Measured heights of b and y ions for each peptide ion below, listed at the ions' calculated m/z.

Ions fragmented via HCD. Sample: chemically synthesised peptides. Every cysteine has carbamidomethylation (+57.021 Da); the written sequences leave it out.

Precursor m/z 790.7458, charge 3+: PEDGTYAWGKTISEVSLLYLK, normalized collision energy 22
m/z 147.11 intensidad 18 [y(1)]
m/z 227.10 intensidad 57 [b(2)]
m/z 260.20 intensidad 12 [y(2)]
m/z 342.13 intensidad 21 [b(3)]
m/z 423.26 intensidad 19 [y(3)]
m/z 500.20 intensidad 15 [b(5)]
m/z 536.34 intensidad 10 [y(4)]
m/z 603.77 intensidad 39 [b(11)^2+]
m/z 633.37 intensidad 10 [y(11)^2+]
m/z 660.32 intensidad 58 [b(12)^2+]
m/z 663.26 intensidad 17 [b(6)]
m/z 725.93 intensidad 40 [y(13)^2+]
m/z 734.30 intensidad 29 [b(7)]
m/z 736.46 intensidad 39 [y(6)]
m/z 768.35 intensidad 21 [b(14)^2+]
m/z 817.89 intensidad 22 [b(15)^2+]
m/z 818.97 intensidad 32 [y(14)^2+]
m/z 835.53 intensidad 26 [y(7)]
m/z 854.49 intensidad 17 [y(15)^2+]
m/z 861.40 intensidad 26 [b(16)^2+]
m/z 920.38 intensidad 20 [b(8)]
m/z 936.02 intensidad 23 [y(16)^2+]
m/z 964.57 intensidad 18 [y(8)]
m/z 974.49 intensidad 21 [b(18)^2+]
m/z 1015.05 intensidad 19 [y(18)^2+]
m/z 1051.60 intensidad 72 [y(9)]
m/z 1072.57 intensidad 100 [y(19)^2+]
m/z 1105.49 intensidad 14 [b(10)]
m/z 1137.09 intensidad 16 [y(20)^2+]
m/z 1164.69 intensidad 15 [y(10)]
m/z 1265.74 intensidad 20 [y(11)]

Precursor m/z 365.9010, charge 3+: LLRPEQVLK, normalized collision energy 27
m/z 147.11 intensidad 29 [y(1)]
m/z 180.14 intensidad 1 [y(3)^2+]
m/z 192.14 intensidad 2 [b(3)^2+]
m/z 227.18 intensidad 22 [b(2)]
m/z 244.17 intensidad 16 [y(4)^2+]
m/z 260.20 intensidad 17 [y(2)]
m/z 305.19 intensidad 1 [b(5)^2+]
m/z 357.21 intensidad 2 [y(6)^2+]
m/z 359.27 intensidad 5 [y(3)]
m/z 369.22 intensidad 2 [b(6)^2+]
m/z 383.28 intensidad 1 [b(3)]
m/z 418.75 intensidad 2 [b(7)^2+]
m/z 435.26 intensidad 36 [y(7)^2+]
m/z 475.30 intensidad 2 [b(8)^2+]
m/z 491.81 intensidad 100 [y(8)^2+]
m/z 609.37 intensidad 5 [b(5)]
m/z 616.37 intensidad 1 [y(5)]
m/z 713.42 intensidad 4 [y(6)]
m/z 737.43 intensidad 5 [b(6)]
m/z 836.50 intensidad 14 [b(7)]

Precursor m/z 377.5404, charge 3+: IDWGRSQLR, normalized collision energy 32
m/z 175.12 intensidad 15 [y(1)]
m/z 229.12 intensidad 3 [b(2)]
m/z 288.20 intensidad 2 [y(2)]
m/z 330.20 intensidad 1 [y(5)^2+]
m/z 358.71 intensidad 11 [y(6)^2+]
m/z 416.26 intensidad 2 [y(3)]
m/z 451.75 intensidad 100 [y(7)^2+]
m/z 478.75 intensidad 2 [b(8)^2+]
m/z 503.29 intensidad 10 [y(4)]
m/z 509.26 intensidad 45 [y(8)^2+]
m/z 716.42 intensidad 1 [y(6)]
m/z 843.41 intensidad 1 [b(7)]

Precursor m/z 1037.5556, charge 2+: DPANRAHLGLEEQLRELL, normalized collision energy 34
m/z 284.12 intensidad 1 [b(3)]
m/z 530.33 intensidad 1 [y(4)]
m/z 554.27 intensidad 1 [b(5)]
m/z 643.41 intensidad 1 [y(5)]
m/z 716.35 intensidad 1 [b(13)^2+]
m/z 771.47 intensidad 2 [y(6)]
m/z 772.89 intensidad 1 [b(14)^2+]
m/z 838.98 intensidad 1 [y(14)^2+]
m/z 850.95 intensidad 1 [b(15)^2+]
m/z 875.45 intensidad 1 [b(8)]
m/z 900.51 intensidad 3 [y(7)]
m/z 915.47 intensidad 1 [b(16)^2+]
m/z 931.52 intensidad 1 [y(16)^2+]
m/z 972.01 intensidad 6 [b(17)^2+]
m/z 980.04 intensidad 100 [y(17)^2+]
m/z 1029.56 intensidad 3 [y(8)]
m/z 1142.64 intensidad 1 [y(9)]
m/z 1174.60 intensidad 1 [b(11)]
m/z 1199.66 intensidad 3 [y(10)]
m/z 1312.75 intensidad 1 [y(11)]

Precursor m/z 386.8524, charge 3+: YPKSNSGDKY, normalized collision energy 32
m/z 182.08 intensidad 44 [y(1)]
m/z 261.12 intensidad 6 [b(2)]
m/z 310.18 intensidad 54 [y(2)]
m/z 389.22 intensidad 3 [b(3)]
m/z 425.20 intensidad 17 [y(3)]
m/z 449.72 intensidad 27 [y(8)^2+]
m/z 476.25 intensidad 11 [b(4)]
m/z 482.22 intensidad 33 [y(4)]
m/z 489.24 intensidad 14 [b(9)^2+]
m/z 498.24 intensidad 51 [y(9)^2+]
m/z 569.26 intensidad 33 [y(5)]
m/z 683.30 intensidad 16 [y(6)]
m/z 770.33 intensidad 100 [y(7)]
m/z 898.43 intensidad 37 [y(8)]

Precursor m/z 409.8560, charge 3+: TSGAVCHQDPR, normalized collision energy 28
m/z 175.12 intensidad 11 [y(1)]
m/z 189.09 intensidad 11 [b(2)]
m/z 272.17 intensidad 100 [y(2)]
m/z 406.68 intensidad 1 [y(6)^2+]
m/z 515.26 intensidad 2 [y(4)]
m/z 520.24 intensidad 7 [y(9)^2+]
m/z 563.76 intensidad 6 [y(10)^2+]
m/z 652.32 intensidad 2 [y(5)]
m/z 812.35 intensidad 4 [y(6)]

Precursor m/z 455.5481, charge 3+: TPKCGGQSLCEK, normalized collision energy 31
m/z 147.11 intensidad 35 [y(1)]
m/z 199.11 intensidad 13 [b(2)]
m/z 276.16 intensidad 13 [y(2)]
m/z 327.20 intensidad 6 [b(3)]
m/z 365.17 intensidad 6 [b(7)^2+]
m/z 436.19 intensidad 66 [y(3)]
m/z 544.25 intensidad 9 [b(5)]
m/z 549.27 intensidad 33 [y(4)]
m/z 583.77 intensidad 24 [y(10)^2+]
m/z 601.28 intensidad 18 [b(6)]
m/z 632.29 intensidad 64 [y(11)^2+]
m/z 636.30 intensidad 100 [y(5)]
m/z 729.33 intensidad 12 [b(7)]
m/z 878.40 intensidad 11 [y(8)]
m/z 1038.43 intensidad 20 [y(9)]

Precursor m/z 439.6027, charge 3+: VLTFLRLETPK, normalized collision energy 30
m/z 147.11 intensidad 6 [y(1)]
m/z 213.16 intensidad 13 [b(2)]
m/z 244.17 intensidad 41 [y(2)]
m/z 314.21 intensidad 1 [b(3)]
m/z 345.21 intensidad 9 [y(3)]
m/z 428.77 intensidad 4 [y(7)^2+]
m/z 474.26 intensidad 1 [y(4)]
m/z 502.30 intensidad 13 [y(8)^2+]
m/z 552.82 intensidad 100 [y(9)^2+]
m/z 587.34 intensidad 6 [y(5)]
m/z 609.37 intensidad 40 [y(10)^2+]
m/z 743.44 intensidad 3 [y(6)]
m/z 856.53 intensidad 7 [y(7)]
m/z 1003.59 intensidad 4 [y(8)]
m/z 1104.64 intensidad 1 [y(9)]